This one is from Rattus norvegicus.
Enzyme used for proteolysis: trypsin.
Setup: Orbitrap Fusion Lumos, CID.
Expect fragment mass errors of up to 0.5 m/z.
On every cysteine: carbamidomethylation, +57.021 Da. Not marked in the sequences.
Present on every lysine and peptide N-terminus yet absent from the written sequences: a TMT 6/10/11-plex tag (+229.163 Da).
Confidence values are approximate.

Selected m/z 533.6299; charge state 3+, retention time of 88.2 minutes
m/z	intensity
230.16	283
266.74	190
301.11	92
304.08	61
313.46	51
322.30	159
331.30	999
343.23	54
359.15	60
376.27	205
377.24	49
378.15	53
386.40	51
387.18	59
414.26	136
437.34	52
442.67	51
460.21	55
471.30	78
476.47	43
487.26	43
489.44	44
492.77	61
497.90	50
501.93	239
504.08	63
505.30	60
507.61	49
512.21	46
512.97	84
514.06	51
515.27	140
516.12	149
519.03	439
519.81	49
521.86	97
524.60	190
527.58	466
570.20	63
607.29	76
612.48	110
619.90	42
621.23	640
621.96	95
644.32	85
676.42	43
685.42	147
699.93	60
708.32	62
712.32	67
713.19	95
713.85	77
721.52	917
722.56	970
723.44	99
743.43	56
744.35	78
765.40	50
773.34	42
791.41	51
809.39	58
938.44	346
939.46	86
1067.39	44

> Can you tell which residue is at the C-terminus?
K = lysine.

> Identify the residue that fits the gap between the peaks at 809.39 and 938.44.
The two peaks differ by 129.05; this matches glutamate (E), residue mass 129.04.

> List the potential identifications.
ETFTTEERK, very strong

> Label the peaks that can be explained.
266.74 [y2 2+], 331.30 [a1 or y3 2+], 359.15 [b1], 376.27 [y1], 377.24 [y1 13C], 414.26 [y8 3+], 460.21 [b2], 515.27 [y2-NH3], 527.58 [p-H2O 3+], 607.29 [b3], 612.48 [b8 2+], 621.23 [y8 2+], 644.32 [y3-NH3], 708.32 [b4], 791.41 [b5-H2O], 809.39 [b5], 938.44 [b6], 939.46 [b6 13C], 1067.39 [b7]

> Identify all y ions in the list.
y1, y2 and y8.

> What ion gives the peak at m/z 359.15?
The annotation at m/z 359.15 is b1, which stands for the first residue (E), charge 1+.

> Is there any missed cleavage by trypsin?
n = 1; after R8.

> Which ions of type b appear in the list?
b1, b2, b3, b4, b5, b6, b7 and b8.